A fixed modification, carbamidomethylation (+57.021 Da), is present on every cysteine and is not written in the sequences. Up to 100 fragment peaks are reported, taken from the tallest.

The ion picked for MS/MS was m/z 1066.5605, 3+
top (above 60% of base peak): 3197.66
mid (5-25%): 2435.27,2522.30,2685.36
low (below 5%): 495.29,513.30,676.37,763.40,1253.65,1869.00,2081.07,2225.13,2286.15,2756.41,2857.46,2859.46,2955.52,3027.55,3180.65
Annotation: y11 = 1253.65, y16 = 1869.00, y18 +PD = 2081.07, y20 +GS = 2225.13, y22 +PL = 2435.27, y23 +S = 2522.30, y24 +Y = 2685.36, y25 +A = 2756.41, y26 +T = 2857.46, y28 +AV = 3027.55, b6 = 513.30, b7 +Y = 676.37, b8 +S = 763.40, b22 = 2286.15, b6-H2O = 495.29, parent = 3197.66
Rank 1: GIAVTAYSPLGSPDRPYAKPEDPVVMEIPK 90%
Molecular formula: C145H229N35O44S; Calculated mass: 3196.6478 Da; Mass error: +3.7 ppm; Source protein: Aldo-keto reductase family 1 member B7 (Akr1b7, P21300); Observed mass: 3196.660 Da; Order not fixed by the main ion series: G1-I2, A3-V4, P9-L10, G11-S12, P13-D14, R15-K19, P20-D22, P23-K30

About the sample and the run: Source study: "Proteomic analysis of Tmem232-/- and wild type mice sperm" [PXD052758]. The sample was obtained from Mus musculus. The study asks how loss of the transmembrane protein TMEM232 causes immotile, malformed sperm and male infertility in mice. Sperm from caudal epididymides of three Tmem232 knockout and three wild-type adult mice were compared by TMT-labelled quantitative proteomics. Sample conditions: material: sperm from caudal epididymis; time: 8 weeks old; multiplexed genotypes: Tmem232 knockout and wild type. Proteolysis was carried out with trypsin. Analysis was carried out on timsTOF Pro. Fragment m/z values are singly charged equivalents where a charge could be assigned, and as recorded otherwise.